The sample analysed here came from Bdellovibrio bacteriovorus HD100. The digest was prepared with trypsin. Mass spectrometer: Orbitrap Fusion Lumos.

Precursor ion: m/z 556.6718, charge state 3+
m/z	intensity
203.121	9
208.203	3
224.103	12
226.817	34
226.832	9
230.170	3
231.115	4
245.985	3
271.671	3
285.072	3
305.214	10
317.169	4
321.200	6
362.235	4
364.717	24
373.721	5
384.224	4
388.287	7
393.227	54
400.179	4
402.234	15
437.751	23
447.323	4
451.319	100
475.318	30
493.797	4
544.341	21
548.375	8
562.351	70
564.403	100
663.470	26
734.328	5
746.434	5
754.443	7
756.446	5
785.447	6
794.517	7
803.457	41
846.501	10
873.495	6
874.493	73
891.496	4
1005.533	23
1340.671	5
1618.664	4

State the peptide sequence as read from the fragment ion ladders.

Neutral precursor mass: 1666.994 Da, from m/z 556.6718 at charge 3+.

y series from the C-terminal end, starting value H2O + H+ (19.018):
y1 451.319: +432.301 = K(+304.21)
y2 564.403: +113.084 = L/I
y3 663.470: +99.067 = V
y4 794.517: +131.047 = M
Difference between MH+ and the last y ion: 873.48 = residues not identified by this step

From the N-terminus, the b series, with one proton (1.007) as its origin:
b1 362.235: +361.228 = G with the terminal +304.21
b2 475.318: +113.083 = L/I
b3 562.351: +87.033 = S
b5 746.434: +184.083 = perhaps P + S (order unknown)
b6 803.457: +57.023 = G
b7 874.493: +71.036 = A
b8 1005.533: +131.040 = M
Subtract the last b ion from the whole peptide (MH+, less water): 644.46 = residues not identified by this step

Combined: [+304.2071]-GLS[184.083]GAMVLK[+304.2071]. These steps give only the mass of each gap. Each L may be isoleucine.

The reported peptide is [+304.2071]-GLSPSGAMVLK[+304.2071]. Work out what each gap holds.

PS weighs 184.085, for the gap of 184.083.
Peptide mass: 1666.994 Da (calculated).

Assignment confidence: 0.99
Peak annotations:
203.121  MV-CO internal
231.115  MV internal
305.214  intact tag
362.235  b1
447.323  a2
451.319  y1
475.318  b2
544.341  b3-H2O
562.351  b3
564.403  y2
663.470  y3
746.434  b5
785.447  b6-H2O
794.517  y4
803.457  b6
846.501  a7
874.493  b7
1005.533  b8